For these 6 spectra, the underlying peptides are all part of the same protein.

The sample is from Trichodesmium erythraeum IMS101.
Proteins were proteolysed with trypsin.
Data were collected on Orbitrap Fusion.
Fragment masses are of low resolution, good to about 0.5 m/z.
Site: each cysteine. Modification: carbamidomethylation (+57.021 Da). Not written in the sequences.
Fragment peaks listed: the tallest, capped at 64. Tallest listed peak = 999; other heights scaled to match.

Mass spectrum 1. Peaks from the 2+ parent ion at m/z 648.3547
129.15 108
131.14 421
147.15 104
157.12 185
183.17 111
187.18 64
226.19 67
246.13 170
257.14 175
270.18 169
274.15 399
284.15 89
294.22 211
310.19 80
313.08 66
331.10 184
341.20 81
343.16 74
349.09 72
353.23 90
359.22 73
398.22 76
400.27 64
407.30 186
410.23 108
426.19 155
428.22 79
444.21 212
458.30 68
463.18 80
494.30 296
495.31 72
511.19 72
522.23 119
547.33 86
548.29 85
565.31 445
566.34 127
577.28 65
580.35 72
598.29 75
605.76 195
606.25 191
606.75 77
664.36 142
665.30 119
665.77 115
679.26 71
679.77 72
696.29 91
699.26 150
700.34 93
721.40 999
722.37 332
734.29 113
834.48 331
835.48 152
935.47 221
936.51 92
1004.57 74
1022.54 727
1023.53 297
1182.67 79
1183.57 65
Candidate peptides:
#1 LCSTIGVASLFK (99%)
Explained peaks: [(721.40, "y7"), (1022.54, "y10"), (565.31, "y5"), (274.15, "b2"), (722.37, "y7 isotope"), (834.48, "y8"), (1023.53, "y10 isotope"), (494.30, "y4"), (935.47, "y9"), (444.21, "b4-H2O"), (294.22, "y2"), (407.30, "y3"), (246.13, "a2"), (835.48, "y8 isotope"), (664.36, "y6"), (566.34, "y5 isotope"), (129.15, "y1-H2O"), (147.15, "y1"), (936.51, "y9 isotope"), (547.33, "y5-H2O or a5"), (1182.67, "y11"), (343.16, "b3-H2O"), (1004.57, "y10-H2O"), (495.31, "y4 isotope"), (1183.57, "y11 isotope")]

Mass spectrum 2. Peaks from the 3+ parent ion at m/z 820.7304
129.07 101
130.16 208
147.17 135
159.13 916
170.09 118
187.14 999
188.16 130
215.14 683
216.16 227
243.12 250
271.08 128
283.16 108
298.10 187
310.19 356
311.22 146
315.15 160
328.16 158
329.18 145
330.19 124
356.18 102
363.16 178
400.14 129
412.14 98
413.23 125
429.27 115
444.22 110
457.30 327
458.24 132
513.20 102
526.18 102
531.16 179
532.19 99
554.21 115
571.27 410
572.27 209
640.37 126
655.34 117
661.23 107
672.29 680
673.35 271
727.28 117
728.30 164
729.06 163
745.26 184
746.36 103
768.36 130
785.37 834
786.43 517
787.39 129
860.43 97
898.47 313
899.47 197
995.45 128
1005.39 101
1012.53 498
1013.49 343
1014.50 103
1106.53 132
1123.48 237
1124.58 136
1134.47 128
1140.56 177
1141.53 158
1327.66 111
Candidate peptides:
#1 TLIESNSMEEWQNLLTNFYK (99%)
Explained peaks: [(187.14, "a2"), (159.13, "imm(W)"), (785.37, "y6"), (215.14, "b2"), (672.29, "y5"), (786.43, "y6 isotope"), (1012.53, "y8"), (571.27, "y4"), (310.19, "y2"), (1013.49, "y8 isotope"), (457.30, "y3 or b4"), (898.47, "y7"), (673.35, "y5 isotope"), (1123.48, "y18^2"), (899.47, "y7 isotope"), (745.26, "b7"), (1140.56, "y9"), (728.30, "y11^2 or b7-NH3"), (328.16, "b3"), (1141.53, "y9 isotope"), (147.17, "y1"), (768.36, "y6-NH3"), (1134.47, "b10"), (640.37, "b6-H2O"), (727.28, "b7-H2O"), (429.27, "a4"), (554.21, "y4-NH3"), (661.23, "b11^2"), (746.36, "b7 isotope"), (526.18, "b5-H2O"), (1005.39, "b9"), (129.07, "y1-H2O")]

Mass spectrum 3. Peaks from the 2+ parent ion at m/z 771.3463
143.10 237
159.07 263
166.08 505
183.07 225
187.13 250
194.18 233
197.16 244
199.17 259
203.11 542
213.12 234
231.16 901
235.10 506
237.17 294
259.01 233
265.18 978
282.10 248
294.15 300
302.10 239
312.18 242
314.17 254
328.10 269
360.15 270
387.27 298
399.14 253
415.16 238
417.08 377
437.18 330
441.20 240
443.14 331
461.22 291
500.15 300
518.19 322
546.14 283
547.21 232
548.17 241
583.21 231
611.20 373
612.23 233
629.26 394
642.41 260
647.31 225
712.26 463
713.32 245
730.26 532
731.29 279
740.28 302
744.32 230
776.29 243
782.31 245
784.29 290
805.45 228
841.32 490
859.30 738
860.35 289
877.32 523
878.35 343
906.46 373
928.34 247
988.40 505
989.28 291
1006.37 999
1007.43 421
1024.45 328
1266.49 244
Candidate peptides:
#1 TEADETTEEISAVF (99%)
Explained peaks: [(1006.37, "b9"), (265.18, "y2"), (231.16, "b2"), (859.30, "b8-H2O"), (203.11, "a2"), (730.26, "b7-H2O"), (877.32, "b8"), (166.08, "y1"), (988.40, "b9-H2O"), (1007.43, "b9 isotope"), (629.26, "b6-H2O"), (417.08, "b4"), (878.35, "b8 isotope"), (989.28, "b9-H2O isotope"), (860.35, "b8-H2O isotope"), (546.14, "b5"), (731.29, "b7-H2O isotope"), (399.14, "b4-H2O"), (302.10, "b3"), (213.12, "b2-H2O"), (647.31, "b6 or y6-H2O")]

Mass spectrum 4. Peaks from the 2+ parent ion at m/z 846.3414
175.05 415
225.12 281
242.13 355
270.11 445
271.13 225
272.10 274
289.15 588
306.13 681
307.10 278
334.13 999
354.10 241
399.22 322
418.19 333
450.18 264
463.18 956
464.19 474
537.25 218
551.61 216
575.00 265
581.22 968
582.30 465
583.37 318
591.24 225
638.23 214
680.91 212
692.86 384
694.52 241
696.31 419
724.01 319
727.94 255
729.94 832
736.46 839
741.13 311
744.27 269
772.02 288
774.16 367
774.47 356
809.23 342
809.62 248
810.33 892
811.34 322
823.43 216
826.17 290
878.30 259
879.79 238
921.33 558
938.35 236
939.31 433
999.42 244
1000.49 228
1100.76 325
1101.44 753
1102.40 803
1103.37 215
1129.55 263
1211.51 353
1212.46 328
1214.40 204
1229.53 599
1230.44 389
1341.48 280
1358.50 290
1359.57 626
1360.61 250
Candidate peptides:
#1 M[+15.9949]WEQYQNDYENR (99%)
Explained peaks: [(334.13, "b2"), (581.22, "y4"), (463.18, "b3"), (810.33, "y6"), (1101.44, "y8"), (306.13, "a2"), (1229.53, "y9"), (289.15, "y2"), (582.30, "y4 isotope"), (696.31, "y5"), (175.05, "y1"), (1230.44, "y9 isotope"), (418.19, "y3"), (811.34, "y6 isotope"), (1358.50, "y10"), (1341.48, "y10-NH3"), (272.10, "y2-NH3"), (938.35, "y7"), (591.24, "b4")]

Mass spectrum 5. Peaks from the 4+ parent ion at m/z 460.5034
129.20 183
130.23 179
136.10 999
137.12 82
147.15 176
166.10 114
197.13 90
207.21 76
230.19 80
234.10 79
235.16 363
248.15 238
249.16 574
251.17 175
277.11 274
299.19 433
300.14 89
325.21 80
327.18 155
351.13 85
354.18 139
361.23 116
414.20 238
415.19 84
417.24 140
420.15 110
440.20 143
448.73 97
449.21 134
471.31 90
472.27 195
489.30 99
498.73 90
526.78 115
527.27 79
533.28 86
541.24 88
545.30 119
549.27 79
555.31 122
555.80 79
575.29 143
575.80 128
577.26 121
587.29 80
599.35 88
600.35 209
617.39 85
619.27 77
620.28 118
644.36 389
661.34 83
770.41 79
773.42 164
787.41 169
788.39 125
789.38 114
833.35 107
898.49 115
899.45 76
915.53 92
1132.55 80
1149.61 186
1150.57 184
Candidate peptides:
#1 IYYLHPHQGLQQLTK (99%)
Explained peaks: [(136.10, "imm(Y)"), (249.16, "a2"), (277.11, "b2"), (248.15, "y2"), (600.35, "y5-NH3"), (472.27, "y4-NH3"), (1149.61, "y10"), (147.15, "y1"), (787.41, "b6 or y7"), (575.29, "y10^2"), (440.20, "b3"), (555.31, "b9^2"), (361.23, "y3"), (526.78, "b8^2 or y9^2"), (898.49, "y8-NH3"), (489.30, "y4"), (915.53, "y8"), (471.31, "y4-H2O"), (599.35, "y5-H2O"), (617.39, "y5"), (1132.55, "y10-NH3"), (899.45, "y8-NH3 isotope")]

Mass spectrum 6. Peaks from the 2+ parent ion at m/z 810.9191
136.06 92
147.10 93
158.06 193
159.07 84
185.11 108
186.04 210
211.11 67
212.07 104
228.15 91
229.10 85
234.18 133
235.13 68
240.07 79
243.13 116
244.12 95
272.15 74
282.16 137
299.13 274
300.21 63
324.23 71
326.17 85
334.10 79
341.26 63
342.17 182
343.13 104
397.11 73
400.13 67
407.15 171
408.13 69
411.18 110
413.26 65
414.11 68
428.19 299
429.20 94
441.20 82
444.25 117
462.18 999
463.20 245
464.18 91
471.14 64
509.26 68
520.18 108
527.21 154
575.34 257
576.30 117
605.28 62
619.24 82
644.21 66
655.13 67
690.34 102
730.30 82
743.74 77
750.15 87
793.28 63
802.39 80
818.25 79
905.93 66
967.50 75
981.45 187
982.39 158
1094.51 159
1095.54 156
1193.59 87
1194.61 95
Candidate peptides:
#1 NALEVIYQDLPMSK (99%)
Explained peaks: [(462.18, "y4"), (428.19, "b4"), (299.13, "b3"), (575.34, "y5"), (463.20, "y4 isotope"), (186.04, "b2"), (158.06, "a2"), (981.45, "y8"), (1094.51, "y9"), (527.21, "b5"), (282.16, "b3-NH3"), (234.18, "y2"), (444.25, "y4-H2O"), (576.30, "y5 isotope"), (411.18, "b4-NH3"), (690.34, "y6"), (429.20, "b4 isotope"), (147.10, "y1"), (136.06, "imm(Y)"), (1193.59, "y10"), (818.25, "y7"), (509.26, "b5-H2O"), (400.13, "a4")]

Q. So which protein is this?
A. Protein serine/threonine phosphatase (Tery_3509, Q10YS5).

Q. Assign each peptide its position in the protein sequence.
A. LCSTIGVASLFK (112-123), IYYLHPHQGLQQLTK (143-157), NALEVIYQDLPMSK (165-178), TLIESNSMEEWQNLLTNFYK (227-246), MWEQYQNDYENR (299-310), TEADETTEEISAVF (605-618).

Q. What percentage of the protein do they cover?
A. 14% of the sequence (87 out of 618 residues).